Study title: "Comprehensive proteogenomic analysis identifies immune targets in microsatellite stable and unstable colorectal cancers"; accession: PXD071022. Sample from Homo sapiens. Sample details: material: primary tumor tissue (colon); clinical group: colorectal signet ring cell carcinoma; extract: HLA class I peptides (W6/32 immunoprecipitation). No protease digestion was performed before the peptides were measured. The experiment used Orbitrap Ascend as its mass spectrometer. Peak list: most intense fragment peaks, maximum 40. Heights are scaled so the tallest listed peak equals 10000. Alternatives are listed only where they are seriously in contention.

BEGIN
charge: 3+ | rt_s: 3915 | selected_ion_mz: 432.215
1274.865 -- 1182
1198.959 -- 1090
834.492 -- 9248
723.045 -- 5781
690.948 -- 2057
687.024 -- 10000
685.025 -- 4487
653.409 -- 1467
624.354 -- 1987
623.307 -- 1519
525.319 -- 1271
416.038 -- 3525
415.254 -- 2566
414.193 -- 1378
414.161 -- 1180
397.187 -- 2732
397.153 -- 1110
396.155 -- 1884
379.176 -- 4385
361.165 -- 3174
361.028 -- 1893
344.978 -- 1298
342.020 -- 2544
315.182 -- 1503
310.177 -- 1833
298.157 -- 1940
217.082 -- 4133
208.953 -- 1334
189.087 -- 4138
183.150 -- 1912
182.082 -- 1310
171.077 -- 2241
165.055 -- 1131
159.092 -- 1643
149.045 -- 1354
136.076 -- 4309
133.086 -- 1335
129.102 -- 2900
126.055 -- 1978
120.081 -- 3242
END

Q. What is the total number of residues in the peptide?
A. 10 amino acid residues.

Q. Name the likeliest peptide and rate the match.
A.
1) SEDEPLWKKY (confident)

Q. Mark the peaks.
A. y(6) at 834.492 | immonium Y at 136.076 | a(2) at 189.087 | b(2) at 217.082 | y(4) at 624.354 | y(2) at 310.177 | immonium W at 159.092 | y(1) at 182.082 | int PLWK at 525.319

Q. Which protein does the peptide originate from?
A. Calcium-transporting ATPase type 2C member 1 (ATP2C1, P98194), residues 66 to 75.

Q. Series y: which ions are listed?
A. y1, y2, y4 and y6.

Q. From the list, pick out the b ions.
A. b2.